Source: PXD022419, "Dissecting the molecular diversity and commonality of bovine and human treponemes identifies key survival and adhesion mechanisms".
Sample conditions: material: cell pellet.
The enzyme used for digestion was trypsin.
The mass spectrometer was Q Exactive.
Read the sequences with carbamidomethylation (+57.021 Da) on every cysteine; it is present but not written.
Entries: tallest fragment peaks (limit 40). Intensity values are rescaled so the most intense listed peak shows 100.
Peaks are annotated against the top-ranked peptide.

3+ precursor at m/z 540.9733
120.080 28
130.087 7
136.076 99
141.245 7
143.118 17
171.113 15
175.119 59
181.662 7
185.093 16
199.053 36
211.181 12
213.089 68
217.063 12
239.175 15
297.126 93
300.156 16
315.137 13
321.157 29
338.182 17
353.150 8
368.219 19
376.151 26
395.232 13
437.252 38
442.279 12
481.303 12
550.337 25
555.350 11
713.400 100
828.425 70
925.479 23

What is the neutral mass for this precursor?
1619.898 Da [(m/z − 1.00728) × 3].

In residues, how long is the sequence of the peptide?
Length: 14 residues.

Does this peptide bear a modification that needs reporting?
The answer is no.

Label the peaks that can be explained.
713.400: y5 | 136.076: immonium Y | 828.425: y6 | 213.089: int. PD | 175.119: y1 | 437.252: y3 | 321.157: y2-NH3 | 376.151: int. PDY | 550.337: y4 | 925.479: y7 | 143.118: a2 | 338.182: y2 | 300.156: int. GLE | 185.093: int. PD-CO | 171.113: b2 | 395.232: b4-H2O

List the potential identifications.
LGLELGLPDYLVYR (prob. 0.99)

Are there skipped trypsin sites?
Zero.

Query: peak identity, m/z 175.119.
The ion y1 accounts for m/z 175.119: the last residue (R), charge 1+.

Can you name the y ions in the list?
y1, y2, y3, y4, y5, y6 and y7.